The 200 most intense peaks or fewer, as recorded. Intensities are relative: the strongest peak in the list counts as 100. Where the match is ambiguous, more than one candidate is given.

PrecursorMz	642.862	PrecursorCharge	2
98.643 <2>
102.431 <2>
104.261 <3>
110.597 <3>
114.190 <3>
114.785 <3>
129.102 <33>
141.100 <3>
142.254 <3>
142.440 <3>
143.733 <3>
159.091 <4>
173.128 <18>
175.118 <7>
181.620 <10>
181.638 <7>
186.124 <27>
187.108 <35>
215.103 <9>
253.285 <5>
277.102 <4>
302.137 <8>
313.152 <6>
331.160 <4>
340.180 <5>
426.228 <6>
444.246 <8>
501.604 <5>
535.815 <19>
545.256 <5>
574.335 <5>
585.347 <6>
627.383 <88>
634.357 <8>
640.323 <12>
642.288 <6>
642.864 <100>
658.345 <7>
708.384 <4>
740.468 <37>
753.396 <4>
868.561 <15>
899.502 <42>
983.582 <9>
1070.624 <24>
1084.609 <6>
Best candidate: DVSDKLPELIR 0.99
PTMs: none
Monoisotopic mass: 1283.7085 Da
Intensity explained: 65%
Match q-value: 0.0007
Observed mass: 1283.709 Da
Specificity: one end was not made by the enzyme
Order not fixed by the main ion series: P7-I10
Peak annotations:
642.864,prec²⁺
627.383,y_5
740.468,y_6
187.108,a_2
1070.624,y_9
535.815,y_9²⁺
868.561,y_7
640.323,b_6-H2O
215.103,b_2
983.582,y_8
634.357,prec-NH3²⁺
444.246,int(SDKL)
302.137,b_3
175.118,y_1
658.345,b_6
585.347,y_10²⁺
313.152,int(SDK-H2O)
545.256,b_5
331.160,int(SDK)

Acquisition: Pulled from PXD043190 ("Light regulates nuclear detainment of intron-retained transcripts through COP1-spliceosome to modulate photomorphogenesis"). The biological material was derived from Arabidopsis thaliana. Conditions of this sample: genotype: DCS2 overexpression (YFP tag); treatment: immunoprecipitation bait DCS2 (YFP tag). Digest: trypsin. Spectra were recorded on Orbitrap Fusion using HCD fragmentation.